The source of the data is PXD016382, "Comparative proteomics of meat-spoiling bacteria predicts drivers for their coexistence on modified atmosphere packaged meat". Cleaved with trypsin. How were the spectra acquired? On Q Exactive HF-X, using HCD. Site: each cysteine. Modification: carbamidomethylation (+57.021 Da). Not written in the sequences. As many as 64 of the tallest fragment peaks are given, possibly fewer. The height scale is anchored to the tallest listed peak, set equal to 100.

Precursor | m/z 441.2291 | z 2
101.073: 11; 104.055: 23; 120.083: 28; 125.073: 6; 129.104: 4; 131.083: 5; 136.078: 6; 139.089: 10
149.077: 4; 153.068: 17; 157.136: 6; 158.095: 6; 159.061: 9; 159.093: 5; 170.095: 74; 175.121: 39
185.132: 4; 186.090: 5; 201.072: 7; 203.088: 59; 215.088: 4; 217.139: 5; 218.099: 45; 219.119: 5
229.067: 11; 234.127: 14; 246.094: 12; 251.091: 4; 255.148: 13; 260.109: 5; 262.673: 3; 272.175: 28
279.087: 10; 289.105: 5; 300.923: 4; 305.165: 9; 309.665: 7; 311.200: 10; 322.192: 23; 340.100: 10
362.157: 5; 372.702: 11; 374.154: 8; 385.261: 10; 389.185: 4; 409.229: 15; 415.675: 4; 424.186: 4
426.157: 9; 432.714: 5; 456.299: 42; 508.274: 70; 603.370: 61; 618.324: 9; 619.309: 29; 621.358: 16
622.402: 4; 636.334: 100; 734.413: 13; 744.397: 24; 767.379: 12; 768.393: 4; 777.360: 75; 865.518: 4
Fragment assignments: 175.12 [y1 +R], 272.18 [y2 +P], 385.26 [y3 +I], 456.30 [y4 +A], 603.37 [y5 +F], 734.41 [y6 +M], 279.09 [b2 +M[Oxidation]M], 426.16 [b3 +F], 158.10 [y1-NH3], 255.15 [y2-NH3], 215.09 [b2-CH4SO], 362.16 [b3-CH4SO], 251.09 [a2], 409.23 [p-CH4SO(2+)], 432.71 [p-NH3(2+)], 104.06 [imm(M)], 120.08 [imm(F)]
Top hit: M[Oxidation]MFAIPR (confidence 98%)
Molecular formula: C39H64N10O9S2 | Error: +15.6 ppm | Matched intensity: 29% | Bond coverage: 6 of 6 | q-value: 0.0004 | Precursor neutral mass: 880.444 Da | Order not shown by the fragments: none